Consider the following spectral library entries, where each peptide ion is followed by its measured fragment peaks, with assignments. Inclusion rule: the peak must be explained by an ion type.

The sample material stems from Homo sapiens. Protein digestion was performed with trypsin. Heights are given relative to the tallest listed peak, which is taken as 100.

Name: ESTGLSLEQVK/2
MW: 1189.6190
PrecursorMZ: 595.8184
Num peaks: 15
357.143 26 b4-H2O+
357.211 8 y3-NH3+
359.194 7 internal STGL
374.239 11 y3+
408.745 10 y7++
478.769 15 y9-H2O++
485.269 6 y4-H2O+
503.278 18 y4+
557.256 6 b6-H2O+
616.363 16 y5+
688.352 7 b7+
703.400 100 y6+
816.481 29 y7+
873.508 14 y8+
974.554 10 y9+
Confidence: almost certain